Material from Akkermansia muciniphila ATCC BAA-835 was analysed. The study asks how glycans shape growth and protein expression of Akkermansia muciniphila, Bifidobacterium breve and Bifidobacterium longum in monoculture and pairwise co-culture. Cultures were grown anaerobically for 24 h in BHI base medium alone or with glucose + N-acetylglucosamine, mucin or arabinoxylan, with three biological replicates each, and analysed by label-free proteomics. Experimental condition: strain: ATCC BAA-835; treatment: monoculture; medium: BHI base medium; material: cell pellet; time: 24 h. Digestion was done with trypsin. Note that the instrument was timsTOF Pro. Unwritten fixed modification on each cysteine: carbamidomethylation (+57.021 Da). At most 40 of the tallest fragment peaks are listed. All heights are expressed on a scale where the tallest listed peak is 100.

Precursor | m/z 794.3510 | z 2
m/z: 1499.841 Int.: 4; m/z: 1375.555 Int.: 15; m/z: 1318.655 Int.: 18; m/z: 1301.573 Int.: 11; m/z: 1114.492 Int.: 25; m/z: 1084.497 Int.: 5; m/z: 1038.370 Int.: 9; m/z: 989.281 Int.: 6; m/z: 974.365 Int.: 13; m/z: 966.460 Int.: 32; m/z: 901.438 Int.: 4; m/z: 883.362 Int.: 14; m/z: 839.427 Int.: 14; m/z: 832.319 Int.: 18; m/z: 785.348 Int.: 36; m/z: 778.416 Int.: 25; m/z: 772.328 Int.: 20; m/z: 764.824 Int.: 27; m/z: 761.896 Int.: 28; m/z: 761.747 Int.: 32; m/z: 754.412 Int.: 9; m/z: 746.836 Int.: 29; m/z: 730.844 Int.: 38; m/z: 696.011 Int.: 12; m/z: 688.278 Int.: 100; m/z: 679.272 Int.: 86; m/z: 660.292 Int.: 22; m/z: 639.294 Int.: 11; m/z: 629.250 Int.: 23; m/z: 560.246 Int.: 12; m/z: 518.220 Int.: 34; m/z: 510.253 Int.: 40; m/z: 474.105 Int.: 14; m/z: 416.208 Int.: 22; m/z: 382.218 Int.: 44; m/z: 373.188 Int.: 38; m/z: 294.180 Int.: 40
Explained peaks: y4 (510.253), y5 +E (639.294), y7 +TV (839.427), y9 +CD (1114.492), y11 +CT (1375.555), y11++ (688.278), b3 +LVC (373.188), y11-H2O++ (679.272), b7-H2O (832.319), parent-H2O++ (785.348)
Best hit: LVCTCDTVEEFSK [high, 99%]
Modified residues: only the fixed ones
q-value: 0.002
Organism: Akkermansia muciniphila
Termini: one end was not made by the enzyme